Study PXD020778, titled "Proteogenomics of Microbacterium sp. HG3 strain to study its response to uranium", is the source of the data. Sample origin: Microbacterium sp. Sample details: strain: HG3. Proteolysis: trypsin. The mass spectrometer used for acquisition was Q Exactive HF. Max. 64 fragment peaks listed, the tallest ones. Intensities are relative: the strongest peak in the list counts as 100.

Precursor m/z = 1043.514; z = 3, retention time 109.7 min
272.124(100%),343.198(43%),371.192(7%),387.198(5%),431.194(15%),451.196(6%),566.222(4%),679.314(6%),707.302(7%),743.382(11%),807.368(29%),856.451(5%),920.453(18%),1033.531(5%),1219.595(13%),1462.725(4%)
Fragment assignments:
y3 +M(+15.99)ER: 451.196
y4 +D: 566.222
y5 +I: 679.314
y7 +GA: 807.368
y8 +L: 920.453
y9 +L: 1033.531
y11 +GE: 1219.595
y15++: 856.451
b3 +VGD: 272.124
b4 +V: 371.192
y3-CH4SO: 387.198
a4: 343.198
int PAFD: 431.194
int PAFDFE: 707.302
Proposed peptides: {"VGDVPAFDFEPKDHLELGELLGAIDM(+15.99)ER": "90%"}
Modified residues: oxidation on M26
Calculated monoisotopic mass: 3127.5172 Da
Matched intensity: 95%
Protein: Serine--tRNA ligase (serS, A0AAD3X2E1)
Position in protein: 124-151
Precursor neutral mass: 3127.520 Da
Order not shown by the fragments: V1-D3, P5-D13, H14-L17, G18-E19, G22-A23, M26-R28